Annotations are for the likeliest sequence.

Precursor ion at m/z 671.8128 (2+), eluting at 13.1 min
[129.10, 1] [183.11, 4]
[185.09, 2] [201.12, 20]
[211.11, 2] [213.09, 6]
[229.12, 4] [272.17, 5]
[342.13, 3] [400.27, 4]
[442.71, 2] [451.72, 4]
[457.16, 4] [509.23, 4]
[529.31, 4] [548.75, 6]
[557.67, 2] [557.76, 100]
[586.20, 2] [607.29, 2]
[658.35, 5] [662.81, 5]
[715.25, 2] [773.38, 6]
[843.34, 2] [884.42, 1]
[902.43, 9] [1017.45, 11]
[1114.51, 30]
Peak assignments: 272.17: y(2) | 400.27: y(3) | 529.31: y(4) | 658.35: y(5) | 773.38: y(6) | 902.43: y(7) | 451.72: y(7)^2 | 1017.45: y(8) | 509.23: y(8)^2 | 1114.51: y(9) | 557.76: y(9)^2 | 607.29: y(10)^2 | 229.12: b(2) | 884.42: y(7)-H2O | 442.71: y(7)-H2O^2 | 548.75: y(9)-H2O^2 | 211.11: b(2)-H2O | 201.12: a(2) | 662.81: parent-H2O^2 | 185.09: internal-PD-CO | 213.09: internal-PD | 342.13: internal-PDE | 457.16: internal-PDED | 586.20: internal-PDEDE
Peptide call: EVPDEDEEKPR, probability 99%
Mods: none
Chemical formula: C55H87N15O24
Bond coverage: 9 of 10
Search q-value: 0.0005
From protein: CoB--CoM heterodisulfide reductase 1 iron-sulfur subunit A (DEACI_0457, A0A8S0W1S7)
Protein positions: 595-605
Organism: Acididesulfobacillus acetoxydans
Specificity: one end was not made by the enzyme

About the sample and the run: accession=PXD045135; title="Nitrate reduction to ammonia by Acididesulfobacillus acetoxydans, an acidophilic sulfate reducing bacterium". organism=Acididesulfobacillus acetoxydans. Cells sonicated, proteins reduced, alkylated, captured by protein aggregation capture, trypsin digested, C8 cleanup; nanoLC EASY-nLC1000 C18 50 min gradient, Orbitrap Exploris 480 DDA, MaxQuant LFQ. Sample conditions: strain: DSM 29876; material: cells; medium: anoxic basal medium with glycerol and yeast extract; time: mid-exponential phase; treatment: sulfate as electron acceptor (20 mM sulfate). Proteins were cut into peptides with trypsin. Which instrument and fragmentation? Orbitrap Exploris 480 and HCD.